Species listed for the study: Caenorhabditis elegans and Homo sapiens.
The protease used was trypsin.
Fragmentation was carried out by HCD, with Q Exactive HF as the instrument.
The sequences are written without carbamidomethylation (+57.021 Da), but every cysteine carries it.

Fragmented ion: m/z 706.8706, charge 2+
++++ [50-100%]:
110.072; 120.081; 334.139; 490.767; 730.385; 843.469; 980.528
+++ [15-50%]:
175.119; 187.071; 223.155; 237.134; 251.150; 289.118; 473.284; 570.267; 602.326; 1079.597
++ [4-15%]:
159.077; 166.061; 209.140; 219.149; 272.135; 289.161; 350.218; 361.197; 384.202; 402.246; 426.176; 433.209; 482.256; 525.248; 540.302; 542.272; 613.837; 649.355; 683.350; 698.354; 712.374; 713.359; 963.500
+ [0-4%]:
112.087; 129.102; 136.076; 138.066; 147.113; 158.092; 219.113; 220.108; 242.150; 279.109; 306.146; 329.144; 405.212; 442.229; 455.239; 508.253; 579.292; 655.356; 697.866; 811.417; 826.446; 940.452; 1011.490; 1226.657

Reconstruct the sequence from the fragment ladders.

For precursor m/z 706.8706 and charge 2+: neutral mass 1411.727 Da.

Take water plus a proton (19.018) as the start and read the y series from the C-terminus:
y1 175.119: +156.101 = R
y2 289.161: +114.042 = N
y3 402.246: +113.085 = L/I
y4 473.284: +71.038 = A
y5 602.326: +129.042 = E
y6 730.385: +128.059 = Q
y7 843.469: +113.084 = L/I
y8 980.528: +137.059 = H
y9 1079.597: +99.069 = V
y10 1226.657: +147.060 = F
Interval from the last y ion to the full peptide (MH+): 186.08 = possibly W, or A + D, or E + G (order not shown)

b ladder, read from the N-terminal end, beginning with a proton (1.007):
b 187.071: +186.064 = possibly W, or A + D, or E + G (order not shown)
b 334.139: +147.068 = F
b 433.209: +99.070 = V
b 570.267: +137.058 = H
b 683.350: +113.083 = L/I
b 811.417: +128.067 = Q
b 940.452: +129.035 = E
b 1011.490: +71.038 = A
How far from the last b ion to MH+ minus water? 383.23 = an unresolved gap

So far the sequence reads <gap 186.064>FVHLQEALNR, with masses in place of the unread parts. Each L may be isoleucine.

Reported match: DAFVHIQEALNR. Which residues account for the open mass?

186.064 = DA (calculated 186.064)
Calculated mass 1411.721 Da; observed 1411.727 Da.

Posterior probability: 99%
Explained peaks: 110.07 = H immonium, 112.09 = R-NH3 immonium, 120.08 = F immonium, 158.09 = y1-NH3, 159.08 = a2, 175.12 = y1, 187.07 = b2, 209.14 = int. VH-CO, 219.11 = int. AF, 223.16 = int. HI-CO, 237.13 = int. VH, 242.15 = int. IQ, 251.15 = int. HI, 272.14 = y2-NH3, 289.16 = y2, 306.15 = a3, 329.14 = int. QEA, 334.14 = b3, 350.22 = int. VHI, 384.20 = int. FVH, 402.25 = y3, 405.21 = a4, 433.21 = b4, 442.23 = int. IQEA, 455.24 = int. AFVH, 473.28 = y4, 482.26 = y8-NH3 2+, 490.77 = y8 2+, 508.25 = int. HIQE, 540.30 = y9 2+, 542.27 = a5, 570.27 = b5, 602.33 = y5, 613.84 = y10 2+, 649.36 = y11 2+, 655.36 = a6, 683.35 = b6, 697.87 = prec-H2O 2+, 698.35 = prec-NH3 2+, 712.37 = y6-H2O, 713.36 = y6-NH3, 730.39 = y6, 811.42 = b7, 826.45 = y7-NH3, 843.47 = y7, 940.45 = b8, 963.50 = y8-NH3, 980.53 = y8, 1011.49 = b9, 1079.60 = y9, 1226.66 = y10